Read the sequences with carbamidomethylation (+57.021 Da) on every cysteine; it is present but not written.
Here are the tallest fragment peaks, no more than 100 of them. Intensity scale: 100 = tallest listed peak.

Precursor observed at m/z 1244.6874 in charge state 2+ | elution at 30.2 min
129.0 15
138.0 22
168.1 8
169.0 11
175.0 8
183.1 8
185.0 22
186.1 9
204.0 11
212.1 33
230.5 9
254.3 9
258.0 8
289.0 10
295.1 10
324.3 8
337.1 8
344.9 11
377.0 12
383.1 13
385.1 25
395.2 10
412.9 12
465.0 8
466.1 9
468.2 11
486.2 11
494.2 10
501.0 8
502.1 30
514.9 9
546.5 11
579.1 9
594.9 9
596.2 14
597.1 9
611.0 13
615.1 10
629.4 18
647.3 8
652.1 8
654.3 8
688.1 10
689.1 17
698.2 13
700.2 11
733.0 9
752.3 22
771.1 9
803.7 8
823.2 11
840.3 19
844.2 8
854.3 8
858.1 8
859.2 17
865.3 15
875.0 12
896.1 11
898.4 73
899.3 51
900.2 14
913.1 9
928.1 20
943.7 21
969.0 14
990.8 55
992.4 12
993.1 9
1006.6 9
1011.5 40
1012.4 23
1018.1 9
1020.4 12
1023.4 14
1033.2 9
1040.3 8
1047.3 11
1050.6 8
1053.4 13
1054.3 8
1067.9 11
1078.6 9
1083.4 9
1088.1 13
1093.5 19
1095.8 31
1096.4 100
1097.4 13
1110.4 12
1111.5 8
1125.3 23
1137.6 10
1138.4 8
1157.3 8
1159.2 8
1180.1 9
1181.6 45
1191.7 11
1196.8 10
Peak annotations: y21 2+ = 1096.4; y8 = 898.4; y19 2+ = 990.8; y8 M+1 = 899.3; y11 = 1181.6; y9 = 1011.5; y4 = 502.1; y9 M+1 = 1012.4; b2 = 185.0; y10-NH3 = 1093.5; a9 = 865.3; b4-H2O = 377.0; b4 = 395.2; y2-NH3 = 258.0
Best candidate: ALIPNPSAEEDAVAVIPLADNLKK, strong, 90%
Modified residues: none
Chemical formula: C111H186N28O36
Calculated mass: 2487.3585 Da
Error: +0.7 ppm
Backbone bonds with an ion: 8 of 23
Protein's organism: Drosophila melanogaster
Order not fixed by the main ion series: A1-L2, P6-V13, A14-V15, P17-D20, N21-K24

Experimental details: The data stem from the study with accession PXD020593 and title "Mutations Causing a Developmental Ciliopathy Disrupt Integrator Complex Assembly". Species listed for the study: Drosophila melanogaster and Homo sapiens. Sample details: strain: S2. Proteolysis was carried out with trypsin. Instrument of acquisition: Orbitrap Fusion. Low-resolution MS/MS; allow 0.5 m/z on fragment masses.